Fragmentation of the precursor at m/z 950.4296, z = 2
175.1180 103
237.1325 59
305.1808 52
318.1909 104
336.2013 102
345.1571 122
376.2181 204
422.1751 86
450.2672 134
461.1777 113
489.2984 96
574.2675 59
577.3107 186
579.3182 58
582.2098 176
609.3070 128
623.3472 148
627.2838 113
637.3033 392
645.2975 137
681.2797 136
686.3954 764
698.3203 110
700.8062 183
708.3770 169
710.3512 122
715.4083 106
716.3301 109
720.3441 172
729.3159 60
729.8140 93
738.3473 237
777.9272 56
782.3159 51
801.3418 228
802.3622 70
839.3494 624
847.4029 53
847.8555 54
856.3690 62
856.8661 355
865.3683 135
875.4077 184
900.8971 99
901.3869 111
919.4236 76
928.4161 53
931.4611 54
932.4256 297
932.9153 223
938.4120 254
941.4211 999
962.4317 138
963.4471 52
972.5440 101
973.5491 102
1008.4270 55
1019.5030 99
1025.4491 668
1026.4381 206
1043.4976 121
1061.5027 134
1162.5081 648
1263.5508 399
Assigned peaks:
y(1): 175.1180
y(3): 422.1751
y(4): 582.2098
a(7): 609.3070
b(7): 637.3033
y(5): 681.2797
y(12)++: 700.8062
a(8): 710.3512
b(8)-H2O: 720.3441
y(13)++: 729.3159
y(13)++ iso1: 729.8140
b(8): 738.3473
y(6): 782.3159
y(15)++: 801.3418
y(7): 839.3494
y(16)-H2O++: 856.3690
y(16)-NH3++: 856.8661
y(16)++: 865.3683
b(9): 875.4077
y(17)++: 900.8971
y(8): 938.4120
prec-H2O++: 941.4211
b(10): 962.4317
y(9)-NH3: 1008.4270
y(9): 1025.4491
b(11)-H2O: 1043.4976
b(11): 1061.5027
y(10): 1162.5081
y(11): 1263.5508
Top hit: VAQGSGHTHSVGTVC[+57.0215]C[+57.0215]SR
Confidence: near certain, 99%
Elemental formula: C74H122N28O27S2 | From protein: Transducin beta-like protein 3 (TBL3, Q12788) | Position in protein: 414-431 | Protein's organism: Homo sapiens | Observed mass: 1898.845 Da | Order not fixed by the main ion series: G4-S5, C16-S17

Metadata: Source species: Homo sapiens. Sample details: strain: K562; treatment: none (nuclear proteome); extract: nuclear extract, FASP digest; method: label-free, SAX fractionation; fraction: SAX pH 11. Fragmentation was done with HCD.